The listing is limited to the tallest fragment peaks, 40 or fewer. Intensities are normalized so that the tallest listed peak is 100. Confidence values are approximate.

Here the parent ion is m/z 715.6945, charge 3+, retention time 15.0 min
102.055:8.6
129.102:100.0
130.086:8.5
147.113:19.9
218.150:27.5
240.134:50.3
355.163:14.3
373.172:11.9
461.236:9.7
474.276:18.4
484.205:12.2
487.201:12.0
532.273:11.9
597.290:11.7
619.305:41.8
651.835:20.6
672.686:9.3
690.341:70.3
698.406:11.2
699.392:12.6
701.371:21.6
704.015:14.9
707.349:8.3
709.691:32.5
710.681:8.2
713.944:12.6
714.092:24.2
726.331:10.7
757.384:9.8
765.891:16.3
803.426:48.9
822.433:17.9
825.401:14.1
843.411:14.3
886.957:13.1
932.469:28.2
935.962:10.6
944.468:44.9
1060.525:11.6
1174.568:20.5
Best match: EKDELEVKNQELASANEAK
Probability: 0.99
Could also be: none
Modified residues: none
Chemical formula: C89H149N25O36
Monoisotopic mass: 2144.0597 Da
Intensity explained: 86%
Taxon: Akkermansia muciniphila
Measured neutral mass: 2144.062 Da
Peaks accounted for: [(129.10, "y1-H2O"), (690.34, "y7"), (240.13, "b2-H2O"), (803.43, "y8"), (944.47, "y17++"), (619.31, "y6"), (709.69, "prec-H2O+++"), (932.47, "y9"), (218.15, "y2"), (701.37, "y13++"), (651.84, "y12++"), (1174.57, "y11"), (147.11, "y1"), (822.43, "y15++"), (765.89, "y14++"), (355.16, "b3-H2O"), (843.41, "b7"), (825.40, "b7-H2O"), (886.96, "y16++"), (484.21, "b4-H2O"), (487.20, "int(DELE)"), (532.27, "y5"), (373.17, "b3"), (597.29, "b5-H2O"), (1060.53, "y10"), (726.33, "b6-H2O"), (935.96, "y17-NH3++"), (757.38, "y14-NH3++"), (461.24, "y4"), (102.06, "a1"), (130.09, "y1-NH3")]

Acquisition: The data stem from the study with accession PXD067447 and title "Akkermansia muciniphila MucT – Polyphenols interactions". Organism of origin: Akkermansia muciniphila ATCC BAA-835. Sample conditions: strain: MucT (ATCC BAA-835); material: cells; medium: basal medium; treatment: vehicle control; time: 12 h. The protein sample was treated with trypsin for digestion. Recorded with HCD fragmentation (instrument: Orbitrap Exploris 480).